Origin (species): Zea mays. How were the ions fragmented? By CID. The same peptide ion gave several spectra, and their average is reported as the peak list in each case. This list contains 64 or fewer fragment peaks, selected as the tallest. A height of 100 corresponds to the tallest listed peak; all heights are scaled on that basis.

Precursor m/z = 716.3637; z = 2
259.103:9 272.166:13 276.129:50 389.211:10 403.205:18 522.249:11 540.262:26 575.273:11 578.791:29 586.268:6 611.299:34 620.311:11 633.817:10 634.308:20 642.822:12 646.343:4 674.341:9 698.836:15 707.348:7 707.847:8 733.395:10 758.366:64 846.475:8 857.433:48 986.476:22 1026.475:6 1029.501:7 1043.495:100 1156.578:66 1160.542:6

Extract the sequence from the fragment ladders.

The 2+ precursor ion, m/z 716.3637, has neutral mass 1430.713 Da.

Start at 19.018 (water plus a proton) and follow the y series from the C-terminus:
y2 272.166: +253.148 = tentatively P + R, order unknown
y3 403.205: +131.039 = M
y4 540.262: +137.057 = H
y5 611.299: +71.037 = A
y6 758.366: +147.067 = F
y7 857.433: +99.067 = V
y8 986.476: +129.043 = E
y9 1043.495: +57.019 = G
y10 1156.578: +113.083 = L/I
From the last y ion to the intact peptide (MH+): 275.14 = tentatively F + Q, or K + M(+15.99), order unknown

Beginning at a proton (1.007), read the b ions from the N-terminus:
b2 276.129: +275.122 = tentatively F + Q, or K + M(+15.99), order unknown
b3 389.211: +113.082 = L/I
b? 575.273: +186.062 = tentatively W, or A + D, or E + G, order unknown
b? 674.341: +99.068 = V
b? 1029.501: +355.160 = residues left unassigned
b? 1160.542: +131.041 = M
MH+ less water exceeds the last b ion by 253.17, corresponding to tentatively P + R, order unknown

That gives (275.122 Da)LGEVFAHM(253.148 Da); these steps do not settle the rest. I and L are not distinguished.

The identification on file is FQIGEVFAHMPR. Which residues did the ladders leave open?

FQ accounts for the 275.122 gap (calc. 275.127).
PR accounts for the 253.148 gap (calc. 253.154).
Its calculated mass is 1430.713 Da, and the precursor gives 1430.713.

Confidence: confident, 99%
Fragment annotation: 272.166 = y2, 403.205 = y3, 540.262 = y4, 611.299 = y5, 758.366 = y6, 857.433 = y7, 986.476 = y8, 1043.495 = y9, 522.249 = y9++, 1156.578 = y10, 578.791 = y10++, 642.822 = y11++, 276.129 = b2, 389.211 = b3, 575.273 = b5, 674.341 = b6, 1029.501 = b9, 1160.542 = b10, 1026.475 = y9-NH3, 633.817 = y11-H2O++, 634.308 = y11-NH3++, 259.103 = b2-NH3, 646.343 = a6, 707.348 = precursor-H2O++, 707.847 = precursor-NH3++